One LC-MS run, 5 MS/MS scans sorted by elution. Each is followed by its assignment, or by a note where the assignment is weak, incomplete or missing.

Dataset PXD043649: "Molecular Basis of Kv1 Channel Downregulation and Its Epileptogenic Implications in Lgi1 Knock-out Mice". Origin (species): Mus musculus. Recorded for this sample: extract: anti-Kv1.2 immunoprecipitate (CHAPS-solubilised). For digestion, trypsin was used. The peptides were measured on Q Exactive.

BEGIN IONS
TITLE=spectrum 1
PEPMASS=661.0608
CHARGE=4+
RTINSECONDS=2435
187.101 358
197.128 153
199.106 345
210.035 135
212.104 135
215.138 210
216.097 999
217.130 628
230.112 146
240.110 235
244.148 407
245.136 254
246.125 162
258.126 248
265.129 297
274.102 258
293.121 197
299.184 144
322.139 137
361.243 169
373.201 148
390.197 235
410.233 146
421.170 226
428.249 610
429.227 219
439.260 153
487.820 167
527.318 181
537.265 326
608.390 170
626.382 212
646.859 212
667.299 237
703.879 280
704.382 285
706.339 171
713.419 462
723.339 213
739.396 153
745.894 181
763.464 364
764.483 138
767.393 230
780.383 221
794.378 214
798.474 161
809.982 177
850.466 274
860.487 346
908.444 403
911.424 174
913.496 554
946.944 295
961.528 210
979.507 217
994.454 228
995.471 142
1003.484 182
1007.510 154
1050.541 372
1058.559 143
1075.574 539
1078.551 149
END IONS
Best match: SQYEQLAE(+57.02)QNRKDAEAWFNEK 15%; else SQYEQLAEQNRKD(+57.02)AEAWFNEK 15%; else SQYEQLAEQNRK(+57.02)DAEAWFNEK 5%
Interpreted peaks, assuming the first:
- 216.10: b(2)+
- 390.20: y(3)+
- 537.27: y(4)+
- 723.34: y(5)+
- 794.38: y(6)+
- 911.42: y(14)++
- 946.94: y(15)++
- 994.45: y(8)+
- 1003.48: y(16)++

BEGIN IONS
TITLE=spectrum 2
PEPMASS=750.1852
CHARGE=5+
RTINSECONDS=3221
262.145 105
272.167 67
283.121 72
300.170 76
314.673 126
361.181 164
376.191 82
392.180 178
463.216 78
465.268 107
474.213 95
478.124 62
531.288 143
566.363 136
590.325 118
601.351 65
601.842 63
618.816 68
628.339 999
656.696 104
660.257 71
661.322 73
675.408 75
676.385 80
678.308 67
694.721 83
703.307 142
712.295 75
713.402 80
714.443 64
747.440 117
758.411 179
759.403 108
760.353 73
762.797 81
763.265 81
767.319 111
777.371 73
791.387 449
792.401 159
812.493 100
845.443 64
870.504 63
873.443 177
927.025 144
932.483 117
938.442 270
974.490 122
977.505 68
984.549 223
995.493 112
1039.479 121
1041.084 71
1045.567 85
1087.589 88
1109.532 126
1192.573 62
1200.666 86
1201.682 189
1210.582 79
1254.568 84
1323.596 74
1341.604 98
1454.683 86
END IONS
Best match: unknown

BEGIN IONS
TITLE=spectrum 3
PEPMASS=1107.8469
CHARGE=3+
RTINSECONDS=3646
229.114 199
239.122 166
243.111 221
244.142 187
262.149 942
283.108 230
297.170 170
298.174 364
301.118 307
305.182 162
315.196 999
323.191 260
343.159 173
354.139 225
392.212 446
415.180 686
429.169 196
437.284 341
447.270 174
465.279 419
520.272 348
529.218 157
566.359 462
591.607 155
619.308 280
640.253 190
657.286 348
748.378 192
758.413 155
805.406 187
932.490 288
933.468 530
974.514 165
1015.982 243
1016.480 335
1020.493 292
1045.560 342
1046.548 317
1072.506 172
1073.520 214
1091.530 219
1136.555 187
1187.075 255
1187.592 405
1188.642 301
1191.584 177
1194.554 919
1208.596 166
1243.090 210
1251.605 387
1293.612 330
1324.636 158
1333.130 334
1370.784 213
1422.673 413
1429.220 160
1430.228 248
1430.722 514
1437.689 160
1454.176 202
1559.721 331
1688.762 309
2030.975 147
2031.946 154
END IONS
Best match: DIE(+57.02)NQYETQITQIEHEVSSSGQEVQSSAK 65%; else D(+57.02)IENQYETQITQIEHEVSSSGQEVQSSAK 10%
Interpreted peaks, assuming the first:
- 229.11: b(2)+
- 305.18: y(3)+
- 392.21: y(4)+
- 415.18: b(3)+
- 429.17: internal-E(+57.02)NQ
- 520.27: y(5)+
- 529.22: b(4)+
- 640.25: b(5)-NH3+
- 657.29: b(5)+
- 748.38: y(7)+
- 933.47: y(9)+
- 1015.98: y(19)++
- 1016.48: y(19)++ isotope
- 1020.49: y(10)+
- 1072.51: y(20)++
- 1136.56: y(21)++
- 1187.08: y(22)++
- 1194.55: y(12)+
- 1243.09: y(23)-NH3++
- 1251.61: y(23)++
- 1293.61: y(13)+
- 1324.64: y(24)-NH3++
- 1333.13: y(24)++
- 1422.67: y(14)+
- 1454.18: y(26)++
- 1559.72: y(15)+
- 1688.76: y(16)+
- 2030.98: y(19)+

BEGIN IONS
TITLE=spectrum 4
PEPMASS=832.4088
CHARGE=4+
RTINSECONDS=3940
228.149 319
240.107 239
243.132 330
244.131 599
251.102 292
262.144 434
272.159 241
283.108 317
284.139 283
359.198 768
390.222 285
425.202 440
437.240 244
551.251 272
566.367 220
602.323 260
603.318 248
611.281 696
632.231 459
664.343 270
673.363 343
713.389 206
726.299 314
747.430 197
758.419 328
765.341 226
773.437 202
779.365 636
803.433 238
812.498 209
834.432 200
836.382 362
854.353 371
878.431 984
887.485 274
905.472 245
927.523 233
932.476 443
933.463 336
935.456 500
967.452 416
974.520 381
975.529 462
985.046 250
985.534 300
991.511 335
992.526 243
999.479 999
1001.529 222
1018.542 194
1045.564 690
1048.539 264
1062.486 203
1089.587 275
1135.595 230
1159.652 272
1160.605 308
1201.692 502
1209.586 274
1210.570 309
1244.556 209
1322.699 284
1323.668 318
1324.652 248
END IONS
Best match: LASYLDKVQALEEANNDLENKIQDWYDK with an M+1 precursor 60%; else LASYLDKVQALEEANN(+0.98)DLENKIQDWYDK 10%; else LASYLDKVQALEEAN(+0.98)NDLENKIQDWYDK 10%; else LASYLDKVQALEEANNDLEN(+0.98)KIQDWYDK 5%
Organism: Homo sapiens
Interpreted peaks, assuming the first:
- 244.13: y(2)-H2O+
- 262.14: y(2)+
- 272.16: b(3)+
- 425.20: y(3)+
- 437.24: b(8)-NH3++
- 611.28: y(4)+
- 726.30: y(5)+
- 854.35: y(6)+
- 967.45: y(7)+
- 1001.53: b(9)-NH3+
- 1018.54: b(9)+
- 1062.49: y(17)++
- 1089.59: b(10)+
- 1209.59: y(9)+

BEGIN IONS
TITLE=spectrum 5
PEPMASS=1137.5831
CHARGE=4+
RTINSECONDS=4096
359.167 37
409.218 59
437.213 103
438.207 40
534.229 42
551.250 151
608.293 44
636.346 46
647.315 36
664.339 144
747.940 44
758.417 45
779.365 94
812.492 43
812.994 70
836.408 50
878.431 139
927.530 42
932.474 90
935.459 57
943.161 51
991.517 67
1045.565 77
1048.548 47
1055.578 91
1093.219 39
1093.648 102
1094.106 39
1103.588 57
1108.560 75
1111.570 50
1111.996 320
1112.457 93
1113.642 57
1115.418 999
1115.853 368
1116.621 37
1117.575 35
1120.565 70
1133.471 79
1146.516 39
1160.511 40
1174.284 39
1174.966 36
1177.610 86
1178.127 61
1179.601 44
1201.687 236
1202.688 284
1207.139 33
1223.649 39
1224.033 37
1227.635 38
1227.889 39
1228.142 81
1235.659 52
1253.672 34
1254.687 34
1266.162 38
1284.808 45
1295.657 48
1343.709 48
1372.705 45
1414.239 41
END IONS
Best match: unknown